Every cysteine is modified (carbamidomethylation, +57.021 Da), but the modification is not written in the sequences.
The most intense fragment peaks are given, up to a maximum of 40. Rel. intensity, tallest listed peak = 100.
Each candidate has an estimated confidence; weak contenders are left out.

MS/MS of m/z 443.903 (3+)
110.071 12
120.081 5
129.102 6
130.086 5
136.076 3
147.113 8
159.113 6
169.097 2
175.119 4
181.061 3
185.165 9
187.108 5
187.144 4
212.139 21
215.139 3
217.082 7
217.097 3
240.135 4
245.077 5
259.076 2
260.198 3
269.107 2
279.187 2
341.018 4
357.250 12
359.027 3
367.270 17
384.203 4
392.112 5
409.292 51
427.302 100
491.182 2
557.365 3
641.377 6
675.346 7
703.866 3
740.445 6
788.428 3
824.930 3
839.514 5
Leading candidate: VDEM[Oxidation]VVFHPLK
Confidence: 90%
Chemical formula: C61H96N14O17S; Matched intensity: 21%; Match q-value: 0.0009; Source protein: AAA domain-containing protein (GQ588_02575, A0A857DFM6); Protein's organism: Dehalobacter restrictus; Order not shown by the fragments: V1-M4, F7-H8
Marked peaks:
110.071 12 immonium H
120.081 5 immonium F
129.102 6 y1-H2O
130.086 5 y1-NH3
136.076 3 ?
147.113 8 y1
159.113 6 ?
169.097 2 ?
175.119 4 ?
181.061 3 ?
185.165 9 ?
187.108 5 a2
187.144 4 ?
212.139 21 ?
215.139 3 ?
217.082 7 ?
217.097 3 ?
240.135 4 ?
245.077 5 ?
259.076 2 ?
260.198 3 y2
269.107 2 ?
279.187 2 ?
341.018 4 ?
357.250 12 y3
359.027 3 ?
367.270 17 ?
384.203 4 ?
392.112 5 ?
409.292 51 ?
427.302 100 ?
491.182 2 b4
557.365 3 ?
641.377 6 y5
675.346 7 ?
703.866 3 ?
740.445 6 y6
788.428 3 ?
824.930 3 ?
839.514 5 y7

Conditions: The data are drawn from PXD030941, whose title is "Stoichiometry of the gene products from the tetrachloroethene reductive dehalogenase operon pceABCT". The sample is from Dehalobacter restrictus. Digestion protease: trypsin. Spectra were recorded on Orbitrap Exploris 480 using HCD fragmentation.